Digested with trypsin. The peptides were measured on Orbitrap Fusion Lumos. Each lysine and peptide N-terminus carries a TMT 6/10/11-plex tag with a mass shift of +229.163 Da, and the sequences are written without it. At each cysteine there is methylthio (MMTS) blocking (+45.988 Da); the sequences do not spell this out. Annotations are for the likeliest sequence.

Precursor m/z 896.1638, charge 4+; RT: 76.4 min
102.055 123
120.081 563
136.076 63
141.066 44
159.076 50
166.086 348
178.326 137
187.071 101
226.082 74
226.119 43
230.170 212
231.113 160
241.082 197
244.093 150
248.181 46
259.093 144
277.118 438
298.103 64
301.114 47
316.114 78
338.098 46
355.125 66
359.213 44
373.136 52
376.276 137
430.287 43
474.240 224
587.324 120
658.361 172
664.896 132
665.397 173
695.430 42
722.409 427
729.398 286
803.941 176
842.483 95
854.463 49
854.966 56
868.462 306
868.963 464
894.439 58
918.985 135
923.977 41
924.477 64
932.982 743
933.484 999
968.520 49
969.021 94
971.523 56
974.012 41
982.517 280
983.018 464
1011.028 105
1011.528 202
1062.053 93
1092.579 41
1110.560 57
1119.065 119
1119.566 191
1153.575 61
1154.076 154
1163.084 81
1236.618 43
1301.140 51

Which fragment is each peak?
[(933.484, "b(12)^2 13C"), (932.982, "b(12)^2"), (120.081, "immonium F"), (868.963, "b(11)^2 13C"), (983.018, "b(13)^2 13C"), (277.118, "y(2)-H2O"), (722.409, "b(9)^2"), (166.086, "y(1)"), (868.462, "b(11)^2"), (729.398, "b(5)"), (982.517, "b(13)^2"), (474.240, "b(2)"), (230.170, "tag ion"), (1011.528, "b(14)^2 13C"), (241.082, "int(EE-H2O)"), (1119.566, "b(16)^2 13C"), (803.941, "b(10)^2"), (665.397, "b(8)^2 13C"), (658.361, "b(4)"), (1154.076, "b(17)-NH3^2"), (244.093, "int(EN)"), (259.093, "int(EE)"), (664.896, "b(8)^2"), (102.055, "immonium E"), (587.324, "b(3)"), (1119.065, "b(16)^2"), (1011.028, "b(14)^2"), (187.071, "int(EG)"), (842.483, "b(6)"), (316.114, "int(EGE)"), (226.082, "int(EN-H2O)"), (355.125, "int(EEN-H2O)"), (924.477, "b(12)-NH3^2"), (298.103, "int(EGE-H2O)"), (136.076, "immonium Y"), (1153.575, "b(17)-H2O^2"), (1110.560, "b(16)-NH3^2"), (971.523, "b(7)"), (373.136, "int(EEN)"), (159.076, "int(GT)"), (301.114, "int(NEG)"), (359.213, "b(1)"), (141.066, "int(GT-H2O)"), (974.012, "b(13)-NH3^2"), (923.977, "b(12)-H2O^2")]

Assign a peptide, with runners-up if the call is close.
* EDLAALEKDYEEVGTDSFEEENEGEEF, probability 0.99

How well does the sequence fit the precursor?
m/z (calc) = 896.1609; error = +3.2 ppm.

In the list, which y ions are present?
y1.

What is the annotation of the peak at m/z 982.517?
The peak at m/z 982.517 is assigned to b(13)^2, which represents the first 13 residues (EDLAALEKDYEEV), charge 2+.

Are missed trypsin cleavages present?
1 found, after K8.